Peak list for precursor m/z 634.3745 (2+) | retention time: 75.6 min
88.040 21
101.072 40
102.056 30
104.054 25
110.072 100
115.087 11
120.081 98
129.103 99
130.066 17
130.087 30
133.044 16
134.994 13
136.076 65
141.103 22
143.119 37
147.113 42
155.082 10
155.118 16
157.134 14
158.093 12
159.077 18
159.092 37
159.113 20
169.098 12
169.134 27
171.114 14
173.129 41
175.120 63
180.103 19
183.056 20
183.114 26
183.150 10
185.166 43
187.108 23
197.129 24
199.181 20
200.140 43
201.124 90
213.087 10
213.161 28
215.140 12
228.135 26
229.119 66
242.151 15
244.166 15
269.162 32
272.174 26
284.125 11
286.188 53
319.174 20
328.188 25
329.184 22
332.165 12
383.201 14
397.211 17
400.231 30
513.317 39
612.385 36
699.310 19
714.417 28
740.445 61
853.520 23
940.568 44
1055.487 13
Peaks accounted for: 286.188 [y(2) +PR[+14.0157]] | 400.231 [y(3) +N] | 513.317 [y(4) +L] | 612.385 [y(5) +V] | 740.445 [y(6) +Q] | 940.568 [y(8) +SL] | 229.119 [b(2) +LD] | 328.188 [b(3) +V] | 269.162 [y(2)-NH3] | 383.201 [y(3)-NH3] | 397.211 [b(4)-H2O] | 201.124 [a(2)] | 329.184 [internal SLQ] | 88.040 [imm. D] | 101.072 [imm. Q]
Candidates, best first:
#1 LDVSLQVLNPR[+14.0157] (0.60)
Observed mass: 1266.734 Da

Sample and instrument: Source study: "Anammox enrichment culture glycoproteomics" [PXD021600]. Organisms in this study: Candidatus Kuenenia stuttgartensis and Candidatus Brocadia sapporoensis. Recorded for this sample: material: enrichment culture biomass. Peptides were produced with trypsin as the protease. MS/MS on Q Exactive, fragmentation by HCD.